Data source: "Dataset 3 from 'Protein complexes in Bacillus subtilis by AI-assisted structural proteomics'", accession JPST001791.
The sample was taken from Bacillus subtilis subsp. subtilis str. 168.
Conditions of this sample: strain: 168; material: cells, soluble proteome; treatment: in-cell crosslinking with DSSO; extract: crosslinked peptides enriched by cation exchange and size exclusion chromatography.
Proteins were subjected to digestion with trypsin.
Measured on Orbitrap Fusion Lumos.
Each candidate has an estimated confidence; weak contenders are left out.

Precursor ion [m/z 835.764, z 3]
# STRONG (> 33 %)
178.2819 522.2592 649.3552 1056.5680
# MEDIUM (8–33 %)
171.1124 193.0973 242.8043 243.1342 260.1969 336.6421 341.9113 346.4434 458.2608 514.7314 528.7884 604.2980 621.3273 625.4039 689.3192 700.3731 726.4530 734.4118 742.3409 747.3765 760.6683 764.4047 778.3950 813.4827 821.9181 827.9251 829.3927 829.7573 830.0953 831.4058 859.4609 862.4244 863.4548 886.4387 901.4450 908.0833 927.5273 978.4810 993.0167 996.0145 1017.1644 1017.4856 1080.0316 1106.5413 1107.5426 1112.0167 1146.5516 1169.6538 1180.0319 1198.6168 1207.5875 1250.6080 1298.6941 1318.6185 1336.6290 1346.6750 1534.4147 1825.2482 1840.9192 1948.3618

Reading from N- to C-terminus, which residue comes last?
Lysine [K].

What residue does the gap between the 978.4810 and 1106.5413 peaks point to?
The distance between the peaks is 128.0603, which fits the residue mass of glutamine (Q), 128.0586.

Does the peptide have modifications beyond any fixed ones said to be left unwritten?
Yes, the peptide has oxidation on M19.

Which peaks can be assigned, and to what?
- 260.1969: y2 +LK
- 522.2592: y4 +DM(+15.99)
- 621.3273: y5 +V
- 734.4118: y6 +L
- 863.4548: y7 +E
- 978.4810: y8 +D
- 1106.5413: y9 +Q
- 1207.5875: y10 +T
- 604.2980: y10++
- 1336.6290: y11 +E
- 625.4039: b5
- 726.4530: b6 +T
- 813.4827: b7 +S
- 927.5273: b8 +N
- 1056.5680: b9 +E
- 528.7884: b9++
- 1169.6538: b10 +I
- 1298.6941: b11 +E
- 700.3731: b12++ +T
- 764.4047: b13++ +Q
- 821.9181: b14++ +D
- 886.4387: b15++ +E
- 458.2608: y4-CH4SO
- 1318.6185: y11-H2O
- 829.7573: prec-H2O+++
- 830.0953: prec-NH3+++
- 243.1342: int. EI
- 1107.5426: y9 isotope

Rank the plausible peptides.
* IREIITSNEIETQDELVDM(+15.99)LK	99%

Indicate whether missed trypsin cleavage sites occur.
Number missed: 1, directly after R2.

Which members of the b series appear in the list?
b5, b6, b7, b8, b9, b10, b11, b12, b13, b14 and b15.

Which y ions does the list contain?
y2, y4, y5, y6, y7, y8, y9, y10 and y11.

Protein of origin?
Arginine repressor (argR, P17893), residues 10 to 30.